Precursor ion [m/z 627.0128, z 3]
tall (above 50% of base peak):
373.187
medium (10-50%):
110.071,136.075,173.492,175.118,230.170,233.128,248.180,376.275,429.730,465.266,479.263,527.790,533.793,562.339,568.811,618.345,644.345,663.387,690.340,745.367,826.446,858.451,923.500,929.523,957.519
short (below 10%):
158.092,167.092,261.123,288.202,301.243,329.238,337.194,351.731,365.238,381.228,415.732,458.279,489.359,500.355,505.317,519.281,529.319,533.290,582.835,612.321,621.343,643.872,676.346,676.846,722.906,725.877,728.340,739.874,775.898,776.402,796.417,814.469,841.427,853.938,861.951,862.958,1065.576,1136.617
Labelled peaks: 175.118 y1 +R, 288.202 y2 +I, 500.355 y4 +VL, 814.469 y7 +GQE, 1065.576 y9 +GH(+57.02), 1136.617 y10 +A, 568.811 y10^2+, 618.345 y11^2+ +V, 775.898 y14^2+ +EAD, 329.238 b1 +(+229.16)-V, 458.279 b2 +E, 529.319 b3 +A, 644.345 b4 +D, 690.340 b11^2+, 739.874 b12^2+ +V, 796.417 b13^2+ +L, 158.092 y1-17, 301.243 a1, 110.071 Imm-H, 230.170 tag ion, 776.402 y14^2+ isotope
Proposed peptide: (+229.16)-VEADVAGH(+57.02)GQEVLIR - 70%

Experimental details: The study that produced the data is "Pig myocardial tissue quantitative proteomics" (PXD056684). Sample from Sus scrofa domesticus. Recorded for this sample: strain: Large White; material: myocardial tissue. Enzyme used for proteolysis: trypsin. Data were collected with HCD fragmentation on Orbitrap Fusion.